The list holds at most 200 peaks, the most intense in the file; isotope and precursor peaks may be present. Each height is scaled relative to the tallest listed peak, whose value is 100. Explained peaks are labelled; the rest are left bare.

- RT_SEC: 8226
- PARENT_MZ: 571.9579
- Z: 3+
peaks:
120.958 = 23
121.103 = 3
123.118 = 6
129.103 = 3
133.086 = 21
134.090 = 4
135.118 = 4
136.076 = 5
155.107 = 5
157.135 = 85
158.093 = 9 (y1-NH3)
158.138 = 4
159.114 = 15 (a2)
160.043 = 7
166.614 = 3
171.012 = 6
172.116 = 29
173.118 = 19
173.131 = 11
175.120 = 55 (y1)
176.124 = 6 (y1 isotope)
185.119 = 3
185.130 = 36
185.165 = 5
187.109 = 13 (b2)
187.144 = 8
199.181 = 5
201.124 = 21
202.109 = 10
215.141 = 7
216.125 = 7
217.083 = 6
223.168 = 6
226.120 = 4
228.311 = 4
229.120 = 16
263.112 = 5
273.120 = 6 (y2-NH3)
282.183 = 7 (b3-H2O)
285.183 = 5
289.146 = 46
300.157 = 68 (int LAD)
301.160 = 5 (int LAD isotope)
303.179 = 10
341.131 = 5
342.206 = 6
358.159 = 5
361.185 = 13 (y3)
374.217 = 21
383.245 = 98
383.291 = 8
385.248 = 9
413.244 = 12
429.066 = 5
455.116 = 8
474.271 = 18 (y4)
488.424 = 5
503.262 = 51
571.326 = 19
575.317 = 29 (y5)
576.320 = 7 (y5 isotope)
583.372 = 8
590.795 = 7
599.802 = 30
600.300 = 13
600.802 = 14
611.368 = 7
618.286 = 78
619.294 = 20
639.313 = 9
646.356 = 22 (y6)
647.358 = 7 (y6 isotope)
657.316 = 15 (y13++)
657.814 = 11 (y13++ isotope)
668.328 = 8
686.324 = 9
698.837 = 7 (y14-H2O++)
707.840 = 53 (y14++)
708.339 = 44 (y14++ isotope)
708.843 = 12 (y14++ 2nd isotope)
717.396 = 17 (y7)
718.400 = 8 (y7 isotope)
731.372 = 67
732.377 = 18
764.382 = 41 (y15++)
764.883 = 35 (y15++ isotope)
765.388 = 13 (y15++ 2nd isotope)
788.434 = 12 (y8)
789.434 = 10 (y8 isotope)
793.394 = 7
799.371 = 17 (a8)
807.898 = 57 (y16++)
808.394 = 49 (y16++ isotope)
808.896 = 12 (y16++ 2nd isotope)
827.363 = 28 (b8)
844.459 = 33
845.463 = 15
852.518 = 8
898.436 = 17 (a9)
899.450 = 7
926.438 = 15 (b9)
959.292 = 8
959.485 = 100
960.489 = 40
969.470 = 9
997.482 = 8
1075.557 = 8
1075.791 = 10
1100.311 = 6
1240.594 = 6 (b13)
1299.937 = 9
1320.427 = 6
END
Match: VSITDSAMVAAATLADR plus a sodium ion in place of a proton (+21.982 Da), site not determined [fairly high]
From protein: ATP-dependent Clp protease ATP-binding subunit ClpC1 (clpC1, A0R574)
Location: 372-388
Observed mass: 1712.852 Da

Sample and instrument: The sample is from Mycolicibacterium smegmatis MC2 155. The digestion used trypsin. MS instrument: Q Exactive.